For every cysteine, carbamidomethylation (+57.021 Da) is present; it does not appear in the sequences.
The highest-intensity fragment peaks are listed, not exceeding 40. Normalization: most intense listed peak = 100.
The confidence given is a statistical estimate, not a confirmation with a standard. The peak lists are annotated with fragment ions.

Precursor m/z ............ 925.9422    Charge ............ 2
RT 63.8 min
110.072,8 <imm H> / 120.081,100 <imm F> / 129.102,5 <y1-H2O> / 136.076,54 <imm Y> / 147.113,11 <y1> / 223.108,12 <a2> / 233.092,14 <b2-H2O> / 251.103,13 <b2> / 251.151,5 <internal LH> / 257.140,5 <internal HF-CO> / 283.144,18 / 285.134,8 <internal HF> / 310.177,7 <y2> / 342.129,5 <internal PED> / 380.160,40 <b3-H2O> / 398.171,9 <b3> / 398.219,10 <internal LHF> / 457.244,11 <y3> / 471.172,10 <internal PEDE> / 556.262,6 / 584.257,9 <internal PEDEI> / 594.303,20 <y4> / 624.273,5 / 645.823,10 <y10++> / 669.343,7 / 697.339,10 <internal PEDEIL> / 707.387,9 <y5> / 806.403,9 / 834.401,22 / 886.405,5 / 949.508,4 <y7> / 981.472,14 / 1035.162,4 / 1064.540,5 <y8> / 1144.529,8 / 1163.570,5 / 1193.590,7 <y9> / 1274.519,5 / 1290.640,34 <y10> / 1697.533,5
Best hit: YSFYPEDEILHFYK
Conf.: very strong, 99%
Close rivals: -
PTMs: none
Monoisotopic mass: 1849.8563 Da
Error: +7.3 ppm
Explained intensity: 80%
Bonds covered: 11 of 13
From protein: Occludin (OCLN, Q16625)

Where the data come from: Taxon: Homo sapiens. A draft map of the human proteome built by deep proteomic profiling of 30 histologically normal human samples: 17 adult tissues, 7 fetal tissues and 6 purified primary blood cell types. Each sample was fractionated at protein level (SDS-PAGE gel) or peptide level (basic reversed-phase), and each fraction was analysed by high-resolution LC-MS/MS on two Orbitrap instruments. Sample conditions: clinical group: histologically normal; time: adult; material: lung; extract: basic reversed-phase peptide fractionation; method: basic reversed-phase fractionation, LTQ Orbitrap Velos; fraction: 18. Fragmentation method: HCD.